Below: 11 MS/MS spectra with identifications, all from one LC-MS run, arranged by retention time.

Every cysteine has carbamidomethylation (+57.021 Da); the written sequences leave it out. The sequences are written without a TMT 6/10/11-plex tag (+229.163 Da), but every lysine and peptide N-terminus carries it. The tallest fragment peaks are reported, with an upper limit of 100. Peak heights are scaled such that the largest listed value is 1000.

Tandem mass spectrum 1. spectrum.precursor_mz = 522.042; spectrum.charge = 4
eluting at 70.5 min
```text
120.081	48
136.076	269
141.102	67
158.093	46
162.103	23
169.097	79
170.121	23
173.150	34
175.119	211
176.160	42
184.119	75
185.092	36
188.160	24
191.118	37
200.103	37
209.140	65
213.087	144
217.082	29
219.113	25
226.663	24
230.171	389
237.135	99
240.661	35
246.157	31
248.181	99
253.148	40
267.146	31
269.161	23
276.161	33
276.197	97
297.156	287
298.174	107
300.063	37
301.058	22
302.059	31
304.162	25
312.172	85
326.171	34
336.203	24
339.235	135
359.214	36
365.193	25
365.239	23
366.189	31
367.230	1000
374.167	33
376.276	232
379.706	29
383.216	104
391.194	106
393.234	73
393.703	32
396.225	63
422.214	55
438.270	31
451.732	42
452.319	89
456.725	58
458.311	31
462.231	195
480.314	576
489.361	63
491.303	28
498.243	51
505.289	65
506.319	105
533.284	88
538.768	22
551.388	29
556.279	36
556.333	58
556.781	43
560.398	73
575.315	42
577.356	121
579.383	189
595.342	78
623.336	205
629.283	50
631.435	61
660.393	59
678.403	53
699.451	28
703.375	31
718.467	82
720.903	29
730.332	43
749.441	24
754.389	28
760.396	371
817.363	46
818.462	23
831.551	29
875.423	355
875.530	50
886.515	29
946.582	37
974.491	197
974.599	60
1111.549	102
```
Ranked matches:
1. HIVPAQVHVN[+0.9840]GGALASER (99%)
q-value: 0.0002; Source protein: Tensin-1 (Tns1, E9Q0S6); Order not shown by the fragments: P4-Q6, G12-A13
Ions assigned: 141.102: int PA-28; 158.093: y1-17; 169.097: int PA; 175.119: y1; 184.119: b1^2+; 200.103: int AQ; 209.140: int VH-28; 217.082: int SE; 230.171: cleaved tag; 237.135: int VH; 240.661: b2^2+; 297.156: int PAQ; 304.162: y2; 336.203: int VHV; 339.235: a1; 365.193: int QVH; 367.230: b1; 374.167: y3-17; 391.194: y3; 396.225: int VPAQ; 438.270: b6^2+; 452.319: a2; 462.231: y4; 480.314: b2; 533.284: int PAQVH; 551.388: a3; 556.279: y11^2+; 556.333: b8^2+; 556.781: y11^2+ M+1; 575.315: y5; 579.383: b3; 703.375: y7; 760.396: y8; 875.423: y9; 875.530: b6; 974.491: y10; 974.599: b7; 1111.549: y11

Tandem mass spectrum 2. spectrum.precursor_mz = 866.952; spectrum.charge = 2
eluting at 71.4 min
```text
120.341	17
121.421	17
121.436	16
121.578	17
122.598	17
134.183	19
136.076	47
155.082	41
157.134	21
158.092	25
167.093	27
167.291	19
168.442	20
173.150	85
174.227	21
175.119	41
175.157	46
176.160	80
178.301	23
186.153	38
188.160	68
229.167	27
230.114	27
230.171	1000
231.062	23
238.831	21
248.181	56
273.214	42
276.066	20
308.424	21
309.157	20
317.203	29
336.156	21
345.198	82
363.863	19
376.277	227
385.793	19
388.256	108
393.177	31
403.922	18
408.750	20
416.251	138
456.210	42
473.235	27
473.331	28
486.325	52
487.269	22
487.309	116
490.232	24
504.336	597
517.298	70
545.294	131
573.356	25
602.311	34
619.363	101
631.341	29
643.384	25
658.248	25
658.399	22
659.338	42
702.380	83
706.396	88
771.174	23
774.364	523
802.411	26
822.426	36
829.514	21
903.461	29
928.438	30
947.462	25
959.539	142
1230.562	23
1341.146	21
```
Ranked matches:
1. WEGGDPGVSN[+0.9840]QK (99%)
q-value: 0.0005; Source protein: Heat shock 70 kDa protein 12A (Hspa12a, Q8K0U4); Order not shown by the fragments: P6-G7
Ions assigned: 155.082: int PG; 230.171: cleaved tag; 376.277: y1; 388.256: a1; 416.251: b1; 456.210: int PGVSN[+0.9840]; 486.325: y2-18; 487.309: y2-17; 504.336: y2; 517.298: a2; 545.294: b2; 602.311: b3; 619.363: y3; 631.341: a4; 659.338: b4; 706.396: y4; 774.364: b5; 928.438: b7; 959.539: y7

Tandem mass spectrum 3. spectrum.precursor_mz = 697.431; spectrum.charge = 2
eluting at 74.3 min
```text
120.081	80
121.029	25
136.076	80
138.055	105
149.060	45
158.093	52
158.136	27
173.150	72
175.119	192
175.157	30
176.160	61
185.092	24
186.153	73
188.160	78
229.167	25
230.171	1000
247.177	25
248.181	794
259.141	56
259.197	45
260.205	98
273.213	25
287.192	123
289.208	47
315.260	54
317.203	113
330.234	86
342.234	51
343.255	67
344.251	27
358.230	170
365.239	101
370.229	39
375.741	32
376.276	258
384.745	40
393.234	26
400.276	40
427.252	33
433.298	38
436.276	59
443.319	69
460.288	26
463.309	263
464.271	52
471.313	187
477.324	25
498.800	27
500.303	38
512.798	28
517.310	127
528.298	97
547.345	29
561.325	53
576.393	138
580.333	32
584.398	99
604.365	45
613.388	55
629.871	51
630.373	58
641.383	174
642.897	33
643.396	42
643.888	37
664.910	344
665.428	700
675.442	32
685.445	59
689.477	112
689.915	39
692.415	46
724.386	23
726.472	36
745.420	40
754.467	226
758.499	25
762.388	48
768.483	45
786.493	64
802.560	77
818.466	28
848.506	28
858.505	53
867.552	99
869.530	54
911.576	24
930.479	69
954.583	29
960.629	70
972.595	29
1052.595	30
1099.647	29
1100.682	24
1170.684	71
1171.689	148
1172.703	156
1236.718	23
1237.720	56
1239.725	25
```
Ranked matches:
1. GM[+15.9949]GTLLISK (90%)
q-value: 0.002; Cleavage: one end was not made by the enzyme; Order not shown by the fragments: G3-T4
Ions assigned: 230.171: cleaved tag; 259.197: a1; 287.192: b1; 370.229: b2-64; 376.276: y1; 427.252: b3-64; 463.309: y2; 528.298: b4-64; 576.393: y3; 641.383: b5-64; 665.428: prec-64^2+; 689.477: y4; 754.467: b6-64; 802.560: y5; 818.466: b6; 867.552: b7-64; 954.583: b8-64; 960.629: y7

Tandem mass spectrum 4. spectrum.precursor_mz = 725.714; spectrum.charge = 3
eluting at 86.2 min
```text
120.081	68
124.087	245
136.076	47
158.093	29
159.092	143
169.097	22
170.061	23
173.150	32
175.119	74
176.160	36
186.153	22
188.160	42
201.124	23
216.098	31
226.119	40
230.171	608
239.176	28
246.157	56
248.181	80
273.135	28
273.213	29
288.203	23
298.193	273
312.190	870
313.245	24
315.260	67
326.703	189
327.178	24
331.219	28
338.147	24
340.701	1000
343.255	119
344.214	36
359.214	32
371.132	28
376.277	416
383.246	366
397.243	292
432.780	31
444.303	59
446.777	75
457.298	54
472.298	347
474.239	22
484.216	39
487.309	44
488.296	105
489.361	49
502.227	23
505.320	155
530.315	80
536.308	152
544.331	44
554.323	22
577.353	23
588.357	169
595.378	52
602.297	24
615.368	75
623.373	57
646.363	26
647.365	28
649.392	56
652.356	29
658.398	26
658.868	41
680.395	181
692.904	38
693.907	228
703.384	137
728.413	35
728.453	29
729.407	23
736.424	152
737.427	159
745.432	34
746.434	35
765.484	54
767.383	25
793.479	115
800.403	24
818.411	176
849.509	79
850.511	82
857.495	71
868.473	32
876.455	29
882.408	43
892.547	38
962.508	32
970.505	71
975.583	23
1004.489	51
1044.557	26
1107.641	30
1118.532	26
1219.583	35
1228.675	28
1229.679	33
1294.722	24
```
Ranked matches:
1. IEHGIITNWDDM[+15.9949]EK (99%)
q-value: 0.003; Cleavage: one end was not made by the enzyme; Order not shown by the fragments: H3-I6, T7-N8
Ions assigned: 159.092: immonium W; 230.171: cleaved tag; 315.260: a1; 343.255: b1; 376.277: y1; 444.303: a2; 446.777: b6^2+; 472.298: b2; 487.309: y2-18; 488.296: y2-17; 505.320: y2; 554.323: b8^2+; 588.357: y3-64; 647.365: b9^2+; 652.356: y3; 703.384: y4-64; 767.383: y4; 818.411: y5-64; 882.408: y5; 892.547: b6; 975.583: b7-18; 1004.489: y6-64; 1107.641: b8; 1118.532: y7-64; 1219.583: y8-64

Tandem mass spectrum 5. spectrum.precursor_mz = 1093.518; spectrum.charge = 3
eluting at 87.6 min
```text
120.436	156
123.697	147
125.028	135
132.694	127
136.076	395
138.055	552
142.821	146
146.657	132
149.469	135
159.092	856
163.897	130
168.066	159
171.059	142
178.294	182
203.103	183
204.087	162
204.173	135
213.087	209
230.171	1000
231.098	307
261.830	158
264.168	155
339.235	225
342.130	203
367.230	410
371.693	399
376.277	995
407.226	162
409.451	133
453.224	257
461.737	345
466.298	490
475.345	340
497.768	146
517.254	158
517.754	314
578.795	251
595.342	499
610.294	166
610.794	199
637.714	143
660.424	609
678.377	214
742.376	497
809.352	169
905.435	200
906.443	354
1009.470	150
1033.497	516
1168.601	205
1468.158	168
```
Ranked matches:
1. HVEM[+15.9949]YQWVETEESSEYTEDGQVK with an M+1 precursor (99%)
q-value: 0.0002; Source protein: Transmembrane protein 43 (Tmem43, Q9DBS1); Order not shown by the fragments: V8-E15, Y16-D19, G20-Q21
Ions assigned: 136.076: immonium Y; 159.092: immonium W; 203.103: int ET-28; 213.087: int ET-18; 230.171: cleaved tag; 231.098: int ET; 339.235: a1; 367.230: b1; 371.693: b4^2+; 376.277: y1; 453.224: b5^2+; 466.298: b2; 475.345: y2; 517.254: b6^2+; 517.754: b6^2+ M+1; 595.342: b3; 610.294: b7^2+; 610.794: b7^2+ M+1; 660.424: y4; 678.377: b4-64; 742.376: b4; 905.435: b5; 906.443: b5 M+1; 1033.497: b6; 1168.601: y8

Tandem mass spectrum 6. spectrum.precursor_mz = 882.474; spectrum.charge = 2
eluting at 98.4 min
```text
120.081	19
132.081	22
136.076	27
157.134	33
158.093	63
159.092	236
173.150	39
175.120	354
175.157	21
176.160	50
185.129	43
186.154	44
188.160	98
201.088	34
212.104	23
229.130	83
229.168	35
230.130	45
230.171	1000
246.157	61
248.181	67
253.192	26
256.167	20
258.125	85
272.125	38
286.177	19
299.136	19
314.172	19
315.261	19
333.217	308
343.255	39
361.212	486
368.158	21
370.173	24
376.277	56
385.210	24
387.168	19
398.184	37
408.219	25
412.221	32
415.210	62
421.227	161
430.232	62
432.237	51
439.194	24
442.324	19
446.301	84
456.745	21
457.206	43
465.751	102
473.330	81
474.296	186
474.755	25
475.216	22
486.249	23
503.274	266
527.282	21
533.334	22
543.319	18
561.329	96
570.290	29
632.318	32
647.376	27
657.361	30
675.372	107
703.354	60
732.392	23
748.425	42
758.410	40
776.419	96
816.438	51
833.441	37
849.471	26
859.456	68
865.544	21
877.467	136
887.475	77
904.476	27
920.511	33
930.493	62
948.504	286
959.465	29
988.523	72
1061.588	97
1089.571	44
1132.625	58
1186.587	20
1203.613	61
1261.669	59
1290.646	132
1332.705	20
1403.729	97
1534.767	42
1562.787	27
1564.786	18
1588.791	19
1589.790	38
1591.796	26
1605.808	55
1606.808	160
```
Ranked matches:
1. MLSNTTAIAEAWAR (99%)
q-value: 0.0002; Cleavage: one end was not made by the enzyme; Order not shown by the fragments: none
Ions assigned: 157.134: int AI-28; 158.093: y1-17; 159.092: immonium W; 175.120: y1; 185.129: int AI; 201.088: int AE; 229.130: y2-17; 230.130: int AW-28; 230.171: cleaved tag; 246.157: y2; 256.167: int AIA; 258.125: int AW; 272.125: int AEA; 286.177: int TAI; 314.172: int IAE; 333.217: a1; 361.212: b1; 385.210: int AIAE; 387.168: int EAW; 415.210: y3-17; 432.237: y3; 446.301: a2; 474.296: b2; 486.249: y4-17; 503.274: y4; 533.334: a3; 543.319: b3-18; 561.329: b3; 632.318: y5; 647.376: a4; 657.361: b4-18; 675.372: b4; 703.354: y6; 748.425: a5; 758.410: b5-18; 776.419: b5; 816.438: y7; 849.471: a6; 859.456: b6-18; 877.467: b6; 887.475: y8; 920.511: a7; 930.493: b7-18; 948.504: b7; 988.523: y9; 1061.588: b8; 1089.571: y10; 1132.625: b9; 1186.587: y11-17; 1203.613: y11; 1261.669: b10; 1290.646: y12; 1332.705: b11; 1403.729: y13

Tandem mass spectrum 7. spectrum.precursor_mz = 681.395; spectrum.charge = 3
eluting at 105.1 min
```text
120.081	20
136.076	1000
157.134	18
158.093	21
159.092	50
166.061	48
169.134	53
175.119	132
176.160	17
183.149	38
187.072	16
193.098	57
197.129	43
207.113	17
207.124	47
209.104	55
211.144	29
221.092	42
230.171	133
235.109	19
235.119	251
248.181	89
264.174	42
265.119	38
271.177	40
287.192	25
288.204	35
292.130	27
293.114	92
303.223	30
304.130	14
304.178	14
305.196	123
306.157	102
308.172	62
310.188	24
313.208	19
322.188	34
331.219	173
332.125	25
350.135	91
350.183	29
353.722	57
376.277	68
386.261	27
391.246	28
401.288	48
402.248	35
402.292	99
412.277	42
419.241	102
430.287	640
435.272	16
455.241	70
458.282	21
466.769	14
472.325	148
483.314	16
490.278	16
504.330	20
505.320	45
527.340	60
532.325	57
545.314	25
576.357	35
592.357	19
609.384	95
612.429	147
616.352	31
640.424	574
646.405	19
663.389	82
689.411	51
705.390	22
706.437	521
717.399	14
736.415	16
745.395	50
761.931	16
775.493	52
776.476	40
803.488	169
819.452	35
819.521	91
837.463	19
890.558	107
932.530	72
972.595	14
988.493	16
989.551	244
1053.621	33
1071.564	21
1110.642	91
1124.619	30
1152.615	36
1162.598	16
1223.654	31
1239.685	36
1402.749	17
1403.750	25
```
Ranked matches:
1. TVPIYEGYALPHAILR (99%)
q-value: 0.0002; Cleavage: one end was not made by the enzyme; Order not shown by the fragments: none
Ions assigned: 136.076: immonium Y; 158.093: y1-17; 169.134: int VP-28; 175.119: y1; 183.149: int PI-28; 187.072: int EG; 193.098: int GY-28; 197.129: int VP; 207.113: int YA-28; 207.124: int PH-28; 209.104: int HA; 211.144: int PI; 221.092: int GY; 230.171: cleaved tag; 235.109: int YA; 235.119: int PH; 265.119: int YE-28; 271.177: y2-17; 288.204: y2; 292.130: int GYA; 293.114: int YE; 303.223: a1; 305.196: y5^2+; 306.157: int PHA; 322.188: int HAI; 331.219: b1; 332.125: int YEG-18; 350.135: int YEG; 353.722: y6^2+; 401.288: y3; 402.292: a2; 412.277: b2-18; 419.241: int ALPH; 430.287: b2; 435.272: int HAIL; 472.325: y4; 527.340: b3; 532.325: int PHAIL; 592.357: y5-17; 609.384: y5; 612.429: a4; 640.424: b4; 689.411: y6-17; 706.437: y6; 775.493: a5; 803.488: b5; 819.521: y7; 890.558: y8; 932.530: b6; 989.551: b7; 1053.621: y9; 1110.642: y10; 1124.619: a8; 1152.615: b8; 1223.654: b9; 1239.685: y11; 1402.749: y12; 1403.750: y12 M+1

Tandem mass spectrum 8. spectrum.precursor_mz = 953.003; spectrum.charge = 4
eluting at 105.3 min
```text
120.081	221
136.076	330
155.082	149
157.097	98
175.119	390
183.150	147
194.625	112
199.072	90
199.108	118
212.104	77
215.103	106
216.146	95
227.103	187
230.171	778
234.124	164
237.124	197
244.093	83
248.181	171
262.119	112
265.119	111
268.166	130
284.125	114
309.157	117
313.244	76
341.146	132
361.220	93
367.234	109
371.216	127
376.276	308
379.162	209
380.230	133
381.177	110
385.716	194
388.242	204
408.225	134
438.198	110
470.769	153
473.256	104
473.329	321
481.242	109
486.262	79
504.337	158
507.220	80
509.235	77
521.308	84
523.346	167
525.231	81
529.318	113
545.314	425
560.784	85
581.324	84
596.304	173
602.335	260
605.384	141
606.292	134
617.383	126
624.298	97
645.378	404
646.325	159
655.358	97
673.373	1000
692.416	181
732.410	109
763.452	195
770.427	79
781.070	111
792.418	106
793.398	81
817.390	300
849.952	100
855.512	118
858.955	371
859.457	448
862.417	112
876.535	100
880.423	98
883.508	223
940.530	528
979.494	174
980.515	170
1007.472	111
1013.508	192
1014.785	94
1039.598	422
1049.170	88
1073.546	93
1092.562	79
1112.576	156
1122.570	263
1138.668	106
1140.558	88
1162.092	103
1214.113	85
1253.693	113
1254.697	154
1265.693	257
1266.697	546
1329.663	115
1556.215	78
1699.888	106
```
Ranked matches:
1. SLDGAPIGVVDQSPPGEGSVPGPGVISYTTIQDGRR with an M+1 precursor (90%)
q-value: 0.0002; Source protein: Band 4.1-like protein 2 (Epb41l2, O70318); Order not shown by the fragments: S1-D3, S13-P15, G16-E17, G18-V20, P21-D33, G34-R35
Ions assigned: 136.076: immonium Y; 175.119: y1; 194.625: y3^2+; 212.104: int GPG; 230.171: cleaved tag; 244.093: int DGA; 268.166: int PIG; 284.125: int PGE; 309.157: int PGPG; 341.146: int DGAP; 367.234: int PIGV; 371.216: y3-17; 381.177: int PPGE; 388.242: y3; 408.225: int PGPGV; 438.198: int PPGEG; 521.308: int PGPGVI; 525.231: int PPGEGS; 545.314: b3; 602.335: b4; 645.378: a5; 673.373: b5; 770.427: b6; 849.952: y16-18^2+; 855.512: a7; 858.955: y16^2+; 859.457: y16^2+ M+1; 883.508: b7; 940.530: b8; 980.515: y19^2+; 1039.598: b9; 1073.546: y21^2+; 1138.668: b10; 1162.092: y23-17^2+; 1214.113: y24^2+; 1253.693: b11; 1254.697: b11 M+1; 1699.888: y16-17

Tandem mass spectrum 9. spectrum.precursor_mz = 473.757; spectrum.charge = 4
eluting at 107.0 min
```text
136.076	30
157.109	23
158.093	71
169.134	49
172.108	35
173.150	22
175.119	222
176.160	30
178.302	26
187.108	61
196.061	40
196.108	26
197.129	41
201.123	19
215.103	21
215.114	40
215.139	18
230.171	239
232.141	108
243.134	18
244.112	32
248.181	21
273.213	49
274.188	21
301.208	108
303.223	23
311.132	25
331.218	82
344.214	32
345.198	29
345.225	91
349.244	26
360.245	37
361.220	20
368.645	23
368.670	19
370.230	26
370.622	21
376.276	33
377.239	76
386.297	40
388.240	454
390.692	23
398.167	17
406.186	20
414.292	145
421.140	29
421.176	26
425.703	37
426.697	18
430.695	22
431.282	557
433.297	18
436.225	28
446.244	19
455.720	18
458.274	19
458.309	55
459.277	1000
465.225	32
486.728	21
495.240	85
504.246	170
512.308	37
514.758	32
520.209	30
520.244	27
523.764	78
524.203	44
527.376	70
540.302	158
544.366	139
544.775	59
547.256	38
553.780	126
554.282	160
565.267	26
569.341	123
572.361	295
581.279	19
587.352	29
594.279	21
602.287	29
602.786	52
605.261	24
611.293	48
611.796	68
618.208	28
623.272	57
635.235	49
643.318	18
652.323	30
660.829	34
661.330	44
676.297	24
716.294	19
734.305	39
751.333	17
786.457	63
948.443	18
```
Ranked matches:
1. TGAIVDVPVGEELLGR + a calcium ion in place of two protons (+37.947 Da) (site open) (90%)
Source protein: ATP synthase F(1) complex subunit alpha, mitochondrial (Atp5f1a, Q03265)
Ions assigned: 157.109: y1-18; 158.093: y1-17; 169.134: int VP-28; 175.119: y1; 187.108: int VD-28; 197.129: int VP; 215.103: int VD; 215.114: y2-17; 215.139: int EL-28; 230.171: cleaved tag; 232.141: y2; 243.134: int EL; 303.223: a1; 331.218: b1; 345.225: y3; 360.245: a2; 368.670: y6-18^2+; 370.230: b2-18; 388.240: b2; 406.186: y7^2+; 421.140: int PVGE[+37.9469]; 431.282: a3; 455.720: y8^2+; 458.309: y4; 459.277: b3; 495.240: y9-18^2+; 504.246: y9^2+; 544.366: a4; 544.775: y10-18^2+; 553.780: y10^2+; 554.282: y10^2+ M+1; 569.341: y5-18; 572.361: b4; 587.352: y5; 602.287: y11-18^2+; 602.786: y11-17^2+; 611.293: y11^2+; 611.796: y11^2+ M+1; 660.829: y12^2+; 661.330: y12^2+ M+1; 786.457: b6

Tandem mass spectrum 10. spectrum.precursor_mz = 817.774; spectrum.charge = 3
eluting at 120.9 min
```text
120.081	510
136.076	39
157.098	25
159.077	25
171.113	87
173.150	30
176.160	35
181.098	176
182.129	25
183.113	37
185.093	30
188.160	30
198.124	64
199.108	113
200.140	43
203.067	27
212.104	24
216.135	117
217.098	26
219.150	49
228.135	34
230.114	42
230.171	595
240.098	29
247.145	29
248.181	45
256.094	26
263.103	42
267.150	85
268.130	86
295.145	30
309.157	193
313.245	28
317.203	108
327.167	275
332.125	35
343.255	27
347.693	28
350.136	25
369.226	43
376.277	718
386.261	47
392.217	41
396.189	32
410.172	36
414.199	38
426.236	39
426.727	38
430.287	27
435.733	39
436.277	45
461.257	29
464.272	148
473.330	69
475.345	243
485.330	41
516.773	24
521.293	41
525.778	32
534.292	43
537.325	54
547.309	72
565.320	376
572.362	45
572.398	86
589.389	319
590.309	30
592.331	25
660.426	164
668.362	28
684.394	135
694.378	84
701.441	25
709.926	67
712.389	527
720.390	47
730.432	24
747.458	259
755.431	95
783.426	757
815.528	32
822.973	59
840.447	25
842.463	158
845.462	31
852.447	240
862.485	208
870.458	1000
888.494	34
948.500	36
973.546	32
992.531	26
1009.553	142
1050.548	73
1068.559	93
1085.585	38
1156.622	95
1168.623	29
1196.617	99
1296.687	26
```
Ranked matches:
1. SFTFASPTQVFFDSANVK (99%)
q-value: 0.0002; Source protein: ATP synthase F(1) complex subunit delta, mitochondrial (Atp5f1d, Q9D3D9); Cleavage: one end was not made by the enzyme; Order not shown by the fragments: P7-T8
Ions assigned: 120.081: immonium F; 157.098: int SP-28; 159.077: int AS; 171.113: int PT-28; 181.098: int PT-18; 185.093: int SP; 199.108: int PT; 200.140: int QV-28; 203.067: int DS; 212.104: int TQ-18; 219.150: int VF-28; 228.135: int QV; 230.114: int TQ; 230.171: cleaved tag; 247.145: int VF; 263.103: int FD; 267.150: int FF-28; 295.145: int FF; 309.157: int PTQ-18; 317.203: b1; 327.167: int PTQ; 332.125: int FDS-18; 350.136: int FDS; 376.277: y1; 410.172: int FFD; 414.199: int SPTQ; 426.236: int PTQV; 436.277: a2; 464.272: b2; 475.345: y2; 537.325: a3; 547.309: b3-18; 565.320: b3; 572.362: y3-17; 589.389: y3; 660.426: y4; 684.394: a4; 694.378: b4-18; 712.389: b4; 730.432: y5-17; 747.458: y5; 755.431: a5; 783.426: b5; 842.463: a6; 845.462: y6-17; 852.447: b6-18; 862.485: y6; 870.458: b6; 992.531: y7-17; 1009.553: y7; 1050.548: b8-18; 1068.559: b8; 1156.622: y8; 1168.623: a9; 1196.617: b9

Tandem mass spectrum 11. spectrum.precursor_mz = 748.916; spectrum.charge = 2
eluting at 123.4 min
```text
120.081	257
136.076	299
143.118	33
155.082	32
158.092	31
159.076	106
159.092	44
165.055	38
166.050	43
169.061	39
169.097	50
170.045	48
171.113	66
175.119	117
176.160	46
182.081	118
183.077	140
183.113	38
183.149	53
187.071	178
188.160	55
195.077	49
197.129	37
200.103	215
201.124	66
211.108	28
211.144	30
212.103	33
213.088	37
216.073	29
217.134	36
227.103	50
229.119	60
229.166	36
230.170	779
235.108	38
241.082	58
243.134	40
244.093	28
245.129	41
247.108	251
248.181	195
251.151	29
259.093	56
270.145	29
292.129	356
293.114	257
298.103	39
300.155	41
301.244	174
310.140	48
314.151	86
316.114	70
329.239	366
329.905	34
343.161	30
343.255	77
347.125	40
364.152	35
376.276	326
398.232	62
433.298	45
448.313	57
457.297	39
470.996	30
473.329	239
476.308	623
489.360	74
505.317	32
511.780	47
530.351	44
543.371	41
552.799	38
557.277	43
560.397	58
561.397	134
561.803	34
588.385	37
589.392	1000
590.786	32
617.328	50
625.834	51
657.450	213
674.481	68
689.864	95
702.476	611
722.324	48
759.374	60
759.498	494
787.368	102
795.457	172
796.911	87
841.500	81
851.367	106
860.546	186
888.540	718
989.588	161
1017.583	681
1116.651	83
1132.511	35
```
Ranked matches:
1. VFLLGEEVAQY (99%)
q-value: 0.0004; Source protein: Pyruvate dehydrogenase E1 component subunit beta, mitochondrial (Pdhb, Q9D051); Cleavage: one end was not made by the enzyme; Order not shown by the fragments: none
Ions assigned: 120.081: immonium F; 136.076: immonium Y; 143.118: int LG-28; 159.076: int GE-28; 169.061: int GE-18; 171.113: int LG; 182.081: y1; 187.071: int GE; 200.103: int AQ; 201.124: int EV-28; 211.108: int EV-18; 229.119: int EV; 230.170: cleaved tag; 241.082: int EE-18; 259.093: int EE; 292.129: y2-18; 293.114: y2-17; 298.103: int GEE-18; 300.155: int LGE; 301.244: a1; 310.140: y2; 316.114: int GEE; 329.239: b1; 364.152: y3-17; 448.313: a2; 476.308: b2; 561.397: a3; 589.392: b3; 674.481: a4; 702.476: b4; 759.498: b5; 860.546: a6; 888.540: b6; 989.588: a7; 1017.583: b7; 1116.651: b8

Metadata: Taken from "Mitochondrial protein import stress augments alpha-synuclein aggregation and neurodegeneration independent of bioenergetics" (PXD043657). Sample organism: Mus musculus. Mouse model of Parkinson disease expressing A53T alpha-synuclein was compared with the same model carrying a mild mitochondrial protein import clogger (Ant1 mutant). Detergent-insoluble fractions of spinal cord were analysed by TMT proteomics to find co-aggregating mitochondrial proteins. The sample: material: spinal cord, Triton X-100 insoluble fraction; extract: 0.5% Triton X-100 insoluble fraction. Proteins were cut into peptides with trypsin. The mass spectrometer used for acquisition was Orbitrap Fusion Lumos.